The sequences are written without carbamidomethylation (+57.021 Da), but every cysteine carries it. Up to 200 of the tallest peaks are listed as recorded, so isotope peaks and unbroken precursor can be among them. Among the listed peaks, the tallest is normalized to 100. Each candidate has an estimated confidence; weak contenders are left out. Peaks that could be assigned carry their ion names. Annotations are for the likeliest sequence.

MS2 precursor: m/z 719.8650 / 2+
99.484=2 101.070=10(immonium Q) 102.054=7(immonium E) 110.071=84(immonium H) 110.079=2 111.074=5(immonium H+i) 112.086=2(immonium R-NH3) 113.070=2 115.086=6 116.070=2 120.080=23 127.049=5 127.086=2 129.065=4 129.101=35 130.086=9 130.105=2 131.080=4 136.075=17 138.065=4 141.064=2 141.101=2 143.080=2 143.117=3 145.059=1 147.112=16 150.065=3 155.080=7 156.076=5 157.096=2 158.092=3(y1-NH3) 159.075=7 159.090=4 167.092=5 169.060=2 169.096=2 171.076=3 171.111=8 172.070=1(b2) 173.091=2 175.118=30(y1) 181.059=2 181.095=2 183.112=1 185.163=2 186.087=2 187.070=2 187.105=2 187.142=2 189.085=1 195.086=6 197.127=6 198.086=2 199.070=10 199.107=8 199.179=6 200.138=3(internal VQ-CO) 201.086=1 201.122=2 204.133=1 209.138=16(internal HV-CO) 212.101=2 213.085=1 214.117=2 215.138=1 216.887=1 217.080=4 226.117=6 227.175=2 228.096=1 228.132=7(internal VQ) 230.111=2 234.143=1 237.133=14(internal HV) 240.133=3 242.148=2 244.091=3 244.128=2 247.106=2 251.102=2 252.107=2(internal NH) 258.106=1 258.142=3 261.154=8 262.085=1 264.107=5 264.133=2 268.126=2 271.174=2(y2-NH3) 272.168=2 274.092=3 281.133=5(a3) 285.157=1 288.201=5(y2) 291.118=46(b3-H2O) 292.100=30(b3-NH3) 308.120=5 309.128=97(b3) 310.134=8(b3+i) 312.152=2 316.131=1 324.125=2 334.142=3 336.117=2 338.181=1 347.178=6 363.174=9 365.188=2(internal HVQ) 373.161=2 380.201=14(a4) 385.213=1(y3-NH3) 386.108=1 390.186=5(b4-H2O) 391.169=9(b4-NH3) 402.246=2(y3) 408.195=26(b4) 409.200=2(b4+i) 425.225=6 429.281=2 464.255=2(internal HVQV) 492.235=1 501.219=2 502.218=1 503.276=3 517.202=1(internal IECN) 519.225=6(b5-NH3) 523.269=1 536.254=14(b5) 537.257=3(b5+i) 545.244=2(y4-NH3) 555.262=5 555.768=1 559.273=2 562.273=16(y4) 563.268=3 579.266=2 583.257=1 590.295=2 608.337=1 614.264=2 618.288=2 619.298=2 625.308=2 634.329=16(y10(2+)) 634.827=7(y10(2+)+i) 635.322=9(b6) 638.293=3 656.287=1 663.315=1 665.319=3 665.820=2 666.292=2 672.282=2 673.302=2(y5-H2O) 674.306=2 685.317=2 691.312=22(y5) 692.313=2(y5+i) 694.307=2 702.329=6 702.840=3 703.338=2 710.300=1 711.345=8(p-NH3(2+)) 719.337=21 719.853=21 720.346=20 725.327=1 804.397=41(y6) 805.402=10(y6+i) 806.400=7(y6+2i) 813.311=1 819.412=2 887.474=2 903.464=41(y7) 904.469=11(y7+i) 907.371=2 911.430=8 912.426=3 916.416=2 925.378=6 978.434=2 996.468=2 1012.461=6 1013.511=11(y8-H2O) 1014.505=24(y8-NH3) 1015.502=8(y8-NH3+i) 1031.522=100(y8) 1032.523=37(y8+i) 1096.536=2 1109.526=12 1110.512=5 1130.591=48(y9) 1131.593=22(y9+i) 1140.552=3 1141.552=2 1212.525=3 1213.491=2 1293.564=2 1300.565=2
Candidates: {"GNHVQVIECNLR": 0.99}
Mods: only the fixed ones
Formula: C59H99N21O19S
Precursor mass error: +0.5 ppm
Intensity explained: 62%
Cleavages seen: 10 of 11
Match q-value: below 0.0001
Species: Phaeodactylum tricornutum
Measured neutral mass: 1437.715 Da

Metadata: The sample was obtained from Phaeodactylum tricornutum. Experimental condition: material: cells. Digestion: trypsin. Instrument: Q Exactive Plus.